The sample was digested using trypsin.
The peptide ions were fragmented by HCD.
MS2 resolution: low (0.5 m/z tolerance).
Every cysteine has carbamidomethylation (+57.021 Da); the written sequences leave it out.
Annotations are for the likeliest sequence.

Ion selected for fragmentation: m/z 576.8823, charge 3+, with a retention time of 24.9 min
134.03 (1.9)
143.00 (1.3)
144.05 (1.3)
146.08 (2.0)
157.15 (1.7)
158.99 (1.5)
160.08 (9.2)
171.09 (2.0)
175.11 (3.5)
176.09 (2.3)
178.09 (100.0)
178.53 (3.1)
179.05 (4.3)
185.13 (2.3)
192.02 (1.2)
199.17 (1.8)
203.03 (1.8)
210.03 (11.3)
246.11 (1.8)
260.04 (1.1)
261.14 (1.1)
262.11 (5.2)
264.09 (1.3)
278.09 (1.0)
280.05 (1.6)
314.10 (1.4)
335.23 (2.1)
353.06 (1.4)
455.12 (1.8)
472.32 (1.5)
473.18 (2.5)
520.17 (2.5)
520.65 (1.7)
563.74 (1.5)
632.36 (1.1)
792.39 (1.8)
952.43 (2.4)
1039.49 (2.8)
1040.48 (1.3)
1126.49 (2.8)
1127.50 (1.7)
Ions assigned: 335.23 y2; 952.43 y6; 1039.49 y7; 520.17 y7^2+; 1126.49 y8; 210.03 b4^2+; 185.13 b2-H2O; 1040.48 y7 M+1; 1127.50 y8 M+1
Match: DSESALSSCCCHCR - 90%
Molecular formula: C62H101N23O27S4
Theoretical neutral mass: 1727.6120 Da
Intensity explained: 15%
Measured neutral mass: 1727.625 Da
Order not fixed by the main ion series: D1-S4, A5-L6, C9-H12, C13-R14